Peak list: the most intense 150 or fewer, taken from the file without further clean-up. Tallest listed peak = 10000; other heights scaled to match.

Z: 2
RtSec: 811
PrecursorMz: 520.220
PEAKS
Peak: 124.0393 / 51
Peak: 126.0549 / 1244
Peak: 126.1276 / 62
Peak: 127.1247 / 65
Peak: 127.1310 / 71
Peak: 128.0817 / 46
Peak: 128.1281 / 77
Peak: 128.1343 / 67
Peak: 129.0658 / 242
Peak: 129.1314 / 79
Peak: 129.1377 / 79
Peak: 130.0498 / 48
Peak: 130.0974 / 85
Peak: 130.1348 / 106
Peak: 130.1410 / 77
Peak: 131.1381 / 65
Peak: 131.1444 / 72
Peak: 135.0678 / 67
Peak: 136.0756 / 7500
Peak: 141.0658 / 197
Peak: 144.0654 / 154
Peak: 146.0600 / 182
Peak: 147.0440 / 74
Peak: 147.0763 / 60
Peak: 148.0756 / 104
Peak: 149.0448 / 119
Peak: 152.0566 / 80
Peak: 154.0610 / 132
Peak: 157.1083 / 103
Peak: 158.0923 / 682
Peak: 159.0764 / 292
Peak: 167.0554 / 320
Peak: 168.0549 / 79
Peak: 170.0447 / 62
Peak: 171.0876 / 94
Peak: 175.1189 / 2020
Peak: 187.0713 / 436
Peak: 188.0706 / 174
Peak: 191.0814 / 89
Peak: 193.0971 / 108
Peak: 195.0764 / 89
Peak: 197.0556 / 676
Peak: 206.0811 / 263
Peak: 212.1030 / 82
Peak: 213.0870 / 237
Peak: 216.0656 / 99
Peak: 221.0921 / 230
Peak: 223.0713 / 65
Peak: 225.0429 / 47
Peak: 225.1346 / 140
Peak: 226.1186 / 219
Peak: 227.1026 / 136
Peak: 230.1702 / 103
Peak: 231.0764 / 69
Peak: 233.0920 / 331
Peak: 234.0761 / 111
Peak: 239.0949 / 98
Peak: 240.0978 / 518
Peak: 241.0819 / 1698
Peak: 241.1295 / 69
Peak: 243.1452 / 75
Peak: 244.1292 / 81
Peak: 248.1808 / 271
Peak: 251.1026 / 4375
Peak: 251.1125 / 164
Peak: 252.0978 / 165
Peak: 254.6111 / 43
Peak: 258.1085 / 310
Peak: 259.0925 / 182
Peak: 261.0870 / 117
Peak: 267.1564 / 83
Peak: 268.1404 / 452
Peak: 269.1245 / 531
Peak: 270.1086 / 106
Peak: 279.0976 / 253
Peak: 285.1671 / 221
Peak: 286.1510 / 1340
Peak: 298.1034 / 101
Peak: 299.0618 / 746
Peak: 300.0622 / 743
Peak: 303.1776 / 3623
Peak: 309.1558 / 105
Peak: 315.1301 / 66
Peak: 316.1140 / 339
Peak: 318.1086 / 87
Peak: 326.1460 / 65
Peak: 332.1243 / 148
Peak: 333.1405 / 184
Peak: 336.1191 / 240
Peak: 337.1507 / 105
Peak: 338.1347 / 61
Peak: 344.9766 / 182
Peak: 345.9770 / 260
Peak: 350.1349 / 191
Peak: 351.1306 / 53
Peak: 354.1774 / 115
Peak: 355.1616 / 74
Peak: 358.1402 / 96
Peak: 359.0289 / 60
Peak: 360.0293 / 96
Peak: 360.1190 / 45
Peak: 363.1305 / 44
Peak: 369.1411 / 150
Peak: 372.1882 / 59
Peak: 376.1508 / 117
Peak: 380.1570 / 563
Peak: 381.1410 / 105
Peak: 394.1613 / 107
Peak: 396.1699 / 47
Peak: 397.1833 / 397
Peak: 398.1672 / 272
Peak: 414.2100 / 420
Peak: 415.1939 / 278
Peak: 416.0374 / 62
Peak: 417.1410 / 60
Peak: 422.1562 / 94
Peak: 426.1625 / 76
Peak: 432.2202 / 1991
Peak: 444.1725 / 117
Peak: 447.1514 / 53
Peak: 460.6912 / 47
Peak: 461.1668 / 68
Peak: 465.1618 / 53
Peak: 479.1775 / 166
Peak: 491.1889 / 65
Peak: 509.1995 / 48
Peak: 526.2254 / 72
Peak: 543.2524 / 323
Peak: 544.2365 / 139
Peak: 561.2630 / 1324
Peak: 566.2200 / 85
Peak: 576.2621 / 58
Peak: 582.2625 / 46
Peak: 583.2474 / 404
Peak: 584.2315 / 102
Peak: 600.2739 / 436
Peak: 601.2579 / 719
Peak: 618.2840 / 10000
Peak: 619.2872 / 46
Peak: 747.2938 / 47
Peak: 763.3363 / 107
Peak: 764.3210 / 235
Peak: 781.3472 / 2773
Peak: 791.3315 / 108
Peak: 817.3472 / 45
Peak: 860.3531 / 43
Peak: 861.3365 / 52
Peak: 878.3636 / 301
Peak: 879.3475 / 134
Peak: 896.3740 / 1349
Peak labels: y1 (175.1189), y2 (303.1776), y3 (432.2202), y4 (561.2630), y5 (618.2840), y6 (781.3472), y7 (896.3740), b1 (144.0654), b2 (259.0925), b3 (422.1562), b4 (479.1775), y1-H2O (157.1083), y1-NH3 (158.0923), y2-H2O (285.1671), y2-NH3 (286.1510), y3-H2O (414.2100), y3-NH3 (415.1939), y4-H2O (543.2524), y4-NH3 (544.2365), y5-H2O (600.2739), y5-NH3 (601.2579), y6-H2O (763.3363), y6-NH3 (764.3210), y7-H2O (878.3636), y7-NH3 (879.3475), b2-H2O (241.0819), b4-H2O (461.1668), a3 (394.1613), internal GE-CO (159.0764), internal GE (187.0713), internal YG-CO (193.0971), internal YG (221.0921), internal EQ-H2O (240.0978), internal DY-CO (251.1026), internal EQ (258.1085), internal DY (279.0976), internal GEE-H2O (298.1034), internal GEE (316.1140), internal YGE-H2O (332.1243), internal DYG (336.1191), internal YGE (350.1349), internal GEEQ (444.1725), internal DYGE (465.1618), Y immonium (136.0756), reporter ion (126.1276), reporter ion (127.1247), reporter ion (127.1310), reporter ion (128.1281), reporter ion (128.1343), reporter ion (129.1314), reporter ion (129.1377), reporter ion (130.1348), reporter ion (130.1410), reporter ion (131.1381), reporter ion (131.1444), y5 isotope (619.2872)
Assignment: [Acetyl]-TDYGEEQR [99%]
PTMs: acetylation on the N-terminus
Backbone bonds with an ion: 7 of 7
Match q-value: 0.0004
Protein: RWD domain-containing protein 1 (Rwdd1, Q99ND9)
Species: Rattus norvegicus
Neutral mass: 1038.425 Da

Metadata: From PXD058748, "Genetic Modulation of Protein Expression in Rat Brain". Source organism: Rattus norvegicus. Experimental condition: material: whole brain. Enzyme used for proteolysis: trypsin. Spectra were acquired by HCD fragmentation; the instrument was Orbitrap Fusion.